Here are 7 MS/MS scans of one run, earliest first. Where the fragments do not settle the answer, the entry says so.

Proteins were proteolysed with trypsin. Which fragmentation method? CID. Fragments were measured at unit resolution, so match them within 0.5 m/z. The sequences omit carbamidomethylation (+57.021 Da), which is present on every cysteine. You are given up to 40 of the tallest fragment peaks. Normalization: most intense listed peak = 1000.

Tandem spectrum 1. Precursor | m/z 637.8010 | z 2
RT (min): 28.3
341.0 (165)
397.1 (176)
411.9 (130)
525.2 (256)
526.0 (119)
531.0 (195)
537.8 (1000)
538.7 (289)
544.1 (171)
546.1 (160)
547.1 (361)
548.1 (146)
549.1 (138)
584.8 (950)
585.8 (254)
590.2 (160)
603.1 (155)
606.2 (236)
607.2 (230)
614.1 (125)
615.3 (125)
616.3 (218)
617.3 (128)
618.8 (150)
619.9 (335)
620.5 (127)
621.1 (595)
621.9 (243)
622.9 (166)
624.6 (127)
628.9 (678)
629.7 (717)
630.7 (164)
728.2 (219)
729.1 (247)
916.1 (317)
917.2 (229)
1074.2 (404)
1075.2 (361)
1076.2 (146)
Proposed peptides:
1. SISAGDTVM(ox)YSK (65%)
Annotation:
341.0 (165) [b(4)-18]
397.1 (176) [y(3)]
411.9 (130) [unknown]
525.2 (256) [unknown]
526.0 (119) [unknown]
531.0 (195) [b(6)]
537.8 (1000) [y(10)^2]
538.7 (289) [unknown]
544.1 (171) [y(4)]
546.1 (160) [unknown]
547.1 (361) [unknown]
548.1 (146) [unknown]
549.1 (138) [unknown]
584.8 (950) [unknown]
585.8 (254) [unknown]
590.2 (160) [unknown]
603.1 (155) [unknown]
606.2 (236) [unknown]
607.2 (230) [unknown]
614.1 (125) [b(7)-18]
615.3 (125) [unknown]
616.3 (218) [unknown]
617.3 (128) [unknown]
618.8 (150) [unknown]
619.9 (335) [unknown]
620.5 (127) [unknown]
621.1 (595) [unknown]
621.9 (243) [unknown]
622.9 (166) [unknown]
624.6 (127) [unknown]
628.9 (678) [parent-18^2]
629.7 (717) [parent-17^2]
630.7 (164) [unknown]
728.2 (219) [unknown]
729.1 (247) [unknown]
916.1 (317) [y(8)]
917.2 (229) [y(8) M+1]
1074.2 (404) [y(10)]
1075.2 (361) [unknown]
1076.2 (146) [unknown]

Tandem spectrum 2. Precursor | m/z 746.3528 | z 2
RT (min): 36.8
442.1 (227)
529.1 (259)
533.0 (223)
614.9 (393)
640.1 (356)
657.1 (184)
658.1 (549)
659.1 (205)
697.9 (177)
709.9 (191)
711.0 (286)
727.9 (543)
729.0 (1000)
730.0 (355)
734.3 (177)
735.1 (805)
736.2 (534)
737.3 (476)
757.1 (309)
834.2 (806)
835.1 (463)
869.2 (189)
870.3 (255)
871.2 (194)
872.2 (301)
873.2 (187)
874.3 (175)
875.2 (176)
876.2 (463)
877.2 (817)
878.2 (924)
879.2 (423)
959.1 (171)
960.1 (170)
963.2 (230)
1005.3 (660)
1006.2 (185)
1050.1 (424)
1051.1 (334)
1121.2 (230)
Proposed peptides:
1. AAEVASEVN(deam)SWAEK (95%)
Annotation:
442.1 (227) [b(5)]
529.1 (259) [b(6)]
533.0 (223) [y(4)]
614.9 (393) [unknown]
640.1 (356) [b(7)-18]
657.1 (184) [unknown]
658.1 (549) [b(7)]
659.1 (205) [b(7) M+1]
697.9 (177) [unknown]
709.9 (191) [unknown]
711.0 (286) [y(13)^2]
727.9 (543) [unknown]
729.0 (1000) [unknown]
730.0 (355) [unknown]
734.3 (177) [unknown]
735.1 (805) [y(6)]
736.2 (534) [unknown]
737.3 (476) [unknown]
757.1 (309) [b(8)]
834.2 (806) [y(7)]
835.1 (463) [y(7) M+1]
869.2 (189) [unknown]
870.3 (255) [unknown]
871.2 (194) [unknown]
872.2 (301) [b(9)]
873.2 (187) [b(9) M+1]
874.3 (175) [unknown]
875.2 (176) [unknown]
876.2 (463) [unknown]
877.2 (817) [unknown]
878.2 (924) [unknown]
879.2 (423) [unknown]
959.1 (171) [b(10)]
960.1 (170) [unknown]
963.2 (230) [y(8)]
1005.3 (660) [unknown]
1006.2 (185) [unknown]
1050.1 (424) [y(9)]
1051.1 (334) [y(9) M+1]
1121.2 (230) [y(10)]

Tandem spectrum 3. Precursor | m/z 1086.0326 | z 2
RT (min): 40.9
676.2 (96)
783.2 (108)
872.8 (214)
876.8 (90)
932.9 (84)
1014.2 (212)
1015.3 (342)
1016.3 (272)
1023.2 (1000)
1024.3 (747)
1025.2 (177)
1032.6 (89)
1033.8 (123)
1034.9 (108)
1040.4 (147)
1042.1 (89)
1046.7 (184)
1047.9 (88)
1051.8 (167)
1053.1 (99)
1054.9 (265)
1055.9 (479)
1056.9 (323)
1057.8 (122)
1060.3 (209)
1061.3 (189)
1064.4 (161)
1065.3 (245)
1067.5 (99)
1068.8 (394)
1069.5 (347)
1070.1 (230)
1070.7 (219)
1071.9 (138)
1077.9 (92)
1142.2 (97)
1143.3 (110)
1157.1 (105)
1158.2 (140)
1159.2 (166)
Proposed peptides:
1. VSIEGGEGGDQQPQIAAAATSGK (50%)
Annotation:
676.2 (96) [y(8)]
783.2 (108) [unknown]
872.8 (214) [unknown]
876.8 (90) [unknown]
932.9 (84) [unknown]
1014.2 (212) [unknown]
1015.3 (342) [unknown]
1016.3 (272) [unknown]
1023.2 (1000) [unknown]
1024.3 (747) [unknown]
1025.2 (177) [unknown]
1032.6 (89) [unknown]
1033.8 (123) [unknown]
1034.9 (108) [unknown]
1040.4 (147) [unknown]
1042.1 (89) [unknown]
1046.7 (184) [unknown]
1047.9 (88) [unknown]
1051.8 (167) [unknown]
1053.1 (99) [unknown]
1054.9 (265) [unknown]
1055.9 (479) [unknown]
1056.9 (323) [unknown]
1057.8 (122) [unknown]
1060.3 (209) [unknown]
1061.3 (189) [unknown]
1064.4 (161) [unknown]
1065.3 (245) [unknown]
1067.5 (99) [unknown]
1068.8 (394) [unknown]
1069.5 (347) [unknown]
1070.1 (230) [unknown]
1070.7 (219) [unknown]
1071.9 (138) [unknown]
1077.9 (92) [unknown]
1142.2 (97) [unknown]
1143.3 (110) [unknown]
1157.1 (105) [unknown]
1158.2 (140) [unknown]
1159.2 (166) [unknown]

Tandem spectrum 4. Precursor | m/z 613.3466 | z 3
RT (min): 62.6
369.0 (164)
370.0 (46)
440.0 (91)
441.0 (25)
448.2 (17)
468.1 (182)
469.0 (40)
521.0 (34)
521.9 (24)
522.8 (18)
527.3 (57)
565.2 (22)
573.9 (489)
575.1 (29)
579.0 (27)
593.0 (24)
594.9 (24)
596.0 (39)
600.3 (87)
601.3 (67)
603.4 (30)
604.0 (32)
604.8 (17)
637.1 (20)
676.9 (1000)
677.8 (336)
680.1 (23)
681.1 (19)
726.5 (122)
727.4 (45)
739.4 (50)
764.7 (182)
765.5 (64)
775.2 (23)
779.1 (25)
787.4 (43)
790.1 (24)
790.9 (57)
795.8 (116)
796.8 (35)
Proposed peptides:
1. AKLPEAAITYVDLYAAK picked at isotope +1 (30%)
Annotation:
369.0 (164) [unknown]
370.0 (46) [unknown]
440.0 (91) [unknown]
441.0 (25) [unknown]
448.2 (17) [unknown]
468.1 (182) [unknown]
469.0 (40) [unknown]
521.0 (34) [unknown]
521.9 (24) [unknown]
522.8 (18) [unknown]
527.3 (57) [unknown]
565.2 (22) [y(5)]
573.9 (489) [unknown]
575.1 (29) [unknown]
579.0 (27) [unknown]
593.0 (24) [unknown]
594.9 (24) [unknown]
596.0 (39) [unknown]
600.3 (87) [unknown]
601.3 (67) [unknown]
603.4 (30) [unknown]
604.0 (32) [unknown]
604.8 (17) [unknown]
637.1 (20) [unknown]
676.9 (1000) [unknown]
677.8 (336) [unknown]
680.1 (23) [unknown]
681.1 (19) [unknown]
726.5 (122) [unknown]
727.4 (45) [unknown]
739.4 (50) [unknown]
764.7 (182) [unknown]
765.5 (64) [unknown]
775.2 (23) [unknown]
779.1 (25) [unknown]
787.4 (43) [unknown]
790.1 (24) [unknown]
790.9 (57) [unknown]
795.8 (116) [unknown]
796.8 (35) [unknown]

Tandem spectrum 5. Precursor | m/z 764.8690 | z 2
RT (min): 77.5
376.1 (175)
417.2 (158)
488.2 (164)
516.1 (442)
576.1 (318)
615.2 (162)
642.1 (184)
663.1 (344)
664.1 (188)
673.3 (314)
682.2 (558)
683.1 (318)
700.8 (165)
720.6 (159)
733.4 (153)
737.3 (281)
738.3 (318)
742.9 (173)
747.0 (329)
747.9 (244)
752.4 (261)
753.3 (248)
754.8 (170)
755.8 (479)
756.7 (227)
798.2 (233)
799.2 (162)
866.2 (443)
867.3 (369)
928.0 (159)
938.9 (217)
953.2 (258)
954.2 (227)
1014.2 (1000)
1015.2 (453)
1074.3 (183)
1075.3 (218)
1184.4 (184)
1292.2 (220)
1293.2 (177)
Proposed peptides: not identified

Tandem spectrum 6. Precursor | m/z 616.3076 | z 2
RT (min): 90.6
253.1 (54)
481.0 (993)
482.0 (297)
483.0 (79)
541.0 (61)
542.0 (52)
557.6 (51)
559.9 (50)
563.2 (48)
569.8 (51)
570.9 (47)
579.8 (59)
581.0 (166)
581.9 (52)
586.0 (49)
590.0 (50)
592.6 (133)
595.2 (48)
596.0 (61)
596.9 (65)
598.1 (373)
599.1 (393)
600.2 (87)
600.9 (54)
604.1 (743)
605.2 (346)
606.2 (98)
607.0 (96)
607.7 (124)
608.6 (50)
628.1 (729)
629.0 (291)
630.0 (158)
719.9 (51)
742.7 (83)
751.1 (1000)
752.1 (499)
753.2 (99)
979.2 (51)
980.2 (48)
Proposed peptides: not identified

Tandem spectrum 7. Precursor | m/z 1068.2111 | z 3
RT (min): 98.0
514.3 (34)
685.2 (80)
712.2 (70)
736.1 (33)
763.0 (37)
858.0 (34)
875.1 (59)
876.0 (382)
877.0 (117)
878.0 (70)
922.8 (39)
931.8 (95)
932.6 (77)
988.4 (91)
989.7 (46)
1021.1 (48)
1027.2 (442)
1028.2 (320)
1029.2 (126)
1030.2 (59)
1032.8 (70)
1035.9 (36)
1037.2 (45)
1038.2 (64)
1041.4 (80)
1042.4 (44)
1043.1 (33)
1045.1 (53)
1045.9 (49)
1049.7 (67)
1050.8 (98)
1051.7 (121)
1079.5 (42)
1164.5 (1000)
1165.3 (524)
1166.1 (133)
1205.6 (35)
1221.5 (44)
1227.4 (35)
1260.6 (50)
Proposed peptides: no peptide assigned